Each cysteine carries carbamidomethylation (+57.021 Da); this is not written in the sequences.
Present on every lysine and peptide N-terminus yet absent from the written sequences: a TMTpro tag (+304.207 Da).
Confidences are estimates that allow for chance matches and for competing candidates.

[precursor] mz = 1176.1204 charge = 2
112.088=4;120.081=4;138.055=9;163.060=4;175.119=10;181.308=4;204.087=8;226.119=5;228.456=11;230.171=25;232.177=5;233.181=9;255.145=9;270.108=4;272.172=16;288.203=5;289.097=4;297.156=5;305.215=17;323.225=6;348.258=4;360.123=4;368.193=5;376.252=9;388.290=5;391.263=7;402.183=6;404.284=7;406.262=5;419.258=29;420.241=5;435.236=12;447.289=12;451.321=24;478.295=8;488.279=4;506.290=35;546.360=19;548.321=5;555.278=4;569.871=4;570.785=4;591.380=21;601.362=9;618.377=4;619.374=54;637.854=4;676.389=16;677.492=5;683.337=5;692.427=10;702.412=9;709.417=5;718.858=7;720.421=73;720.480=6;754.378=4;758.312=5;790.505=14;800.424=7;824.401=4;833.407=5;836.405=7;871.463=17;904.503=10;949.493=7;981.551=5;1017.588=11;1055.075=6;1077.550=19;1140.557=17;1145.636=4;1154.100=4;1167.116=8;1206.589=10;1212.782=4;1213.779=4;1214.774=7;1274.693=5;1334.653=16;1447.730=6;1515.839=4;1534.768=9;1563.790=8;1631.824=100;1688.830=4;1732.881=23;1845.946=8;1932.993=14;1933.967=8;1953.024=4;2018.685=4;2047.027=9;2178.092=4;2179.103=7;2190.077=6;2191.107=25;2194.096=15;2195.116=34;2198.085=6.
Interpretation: NSLTPSLQEQLCQLYPR
Est. probability: 0.99
Other possibilities: none in contention
Mass error: -0.6 ppm | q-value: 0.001 | Protein's organism: Homo sapiens | Measured neutral mass: 2350.226 Da | Cleavage: one end was not made by the enzyme | Order not fixed by the main ion series: C12-Q13
Fragment matches: 112.088 [immonium R-NH3] | 175.119 [y1] | 255.145 [y2-NH3] | 272.172 [y2] | 289.097 [int CQ] | 305.215 [cleaved tag] | 391.263 [a1] | 402.183 [int QLC] | 419.258 [b1] | 435.236 [y3] | 478.295 [a2] | 488.279 [b2-H2O] | 506.290 [b2] | 548.321 [y4] | 555.278 [int PSLQE] | 591.380 [a3] | 601.362 [b3-H2O] | 619.374 [b3] | 683.337 [int PSLQEQ] | 692.427 [a4] | 702.412 [b4-H2O] | 720.421 [b4] | 836.405 [y6] | 904.503 [b6] | 949.493 [y7] | 1017.588 [b7] | 1077.550 [y8] | 1145.636 [b8] | 1167.116 [precursor-H2O(2+)] | 1206.589 [y9] | 1274.693 [b9] | 1334.653 [y10] | 1447.730 [y11] | 1515.839 [b11] | 1534.768 [y12] | 1631.824 [y13] | 1732.881 [y14] | 1845.946 [y15] | 1932.993 [y16]

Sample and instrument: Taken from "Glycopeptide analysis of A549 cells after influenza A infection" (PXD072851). Host proteins cross-linked to influenza A haemagglutinin were knocked down by siRNA in A549 cells, and the effect on the host proteome and on haemagglutinin glycosylation after infection was measured. Full proteome and glycopeptide-enriched samples were TMT-labelled, pooled and pre-fractionated before LC-MS/MS; these runs are full-proteome fractions of one TMT set. Experimental condition: organism: Homo sapiens; influenza A virus; strain: A549; material: cells; fraction: F13. Cleavage enzyme: trypsin. Dissociation method: HCD.